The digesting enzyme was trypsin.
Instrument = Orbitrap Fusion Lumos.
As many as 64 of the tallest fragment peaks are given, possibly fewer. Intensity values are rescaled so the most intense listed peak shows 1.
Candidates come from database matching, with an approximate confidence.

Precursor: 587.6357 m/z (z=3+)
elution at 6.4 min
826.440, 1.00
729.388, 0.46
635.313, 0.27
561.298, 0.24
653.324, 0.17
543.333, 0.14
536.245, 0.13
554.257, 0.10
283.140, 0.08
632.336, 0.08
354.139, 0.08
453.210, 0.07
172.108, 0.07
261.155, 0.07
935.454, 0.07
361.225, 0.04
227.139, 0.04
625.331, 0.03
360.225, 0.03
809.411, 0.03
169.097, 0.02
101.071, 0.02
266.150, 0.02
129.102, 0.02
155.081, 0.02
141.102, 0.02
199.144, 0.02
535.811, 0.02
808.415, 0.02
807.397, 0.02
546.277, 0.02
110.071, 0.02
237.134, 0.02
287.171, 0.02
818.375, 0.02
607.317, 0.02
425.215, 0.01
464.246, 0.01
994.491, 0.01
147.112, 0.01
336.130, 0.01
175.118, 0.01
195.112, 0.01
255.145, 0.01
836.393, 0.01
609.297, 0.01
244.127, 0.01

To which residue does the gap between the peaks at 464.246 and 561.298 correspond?
The observed gap, 97.052, agrees with the residue mass of proline (P), 97.053.

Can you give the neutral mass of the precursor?
1759.885 Da, which is the difference m/z − 1.00728 multiplied by 3.

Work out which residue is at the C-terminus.
Arginine (R)

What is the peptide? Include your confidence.
SEHVTVPGQPPAPSTTR - 0.99

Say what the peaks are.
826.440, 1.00 y8
729.388, 0.46 y7
635.313, 0.27 b6-H2O
561.298, 0.24 y5
653.324, 0.17 b6
543.333, 0.14 ?
536.245, 0.13 b5-H2O
554.257, 0.10 b5
283.140, 0.08 PGQ internal
632.336, 0.08 y6
354.139, 0.08 b3
453.210, 0.07 b4
172.108, 0.07 ?
261.155, 0.07 ?
935.454, 0.07 b9
361.225, 0.04 ?
227.139, 0.04 ?
625.331, 0.03 a6
360.225, 0.03 ?
809.411, 0.03 y8-NH3
169.097, 0.02 PA internal
101.071, 0.02 imm(Q)
266.150, 0.02 PPA internal
129.102, 0.02 ?
155.081, 0.02 PG internal
141.102, 0.02 PA-CO internal
199.144, 0.02 ?
535.811, 0.02 ?
808.415, 0.02 ?
807.397, 0.02 b8
546.277, 0.02 y11-NH3^2
110.071, 0.02 imm(H)
237.134, 0.02 HV internal
287.171, 0.02 ?
818.375, 0.02 ?
607.317, 0.02 ?
425.215, 0.01 a4
464.246, 0.01 y4
994.491, 0.01 y10-NH3
147.112, 0.01 ?
336.130, 0.01 b3-H2O
175.118, 0.01 y1
195.112, 0.01 PP internal
255.145, 0.01 ?
836.393, 0.01 ?
609.297, 0.01 ?
244.127, 0.01 ?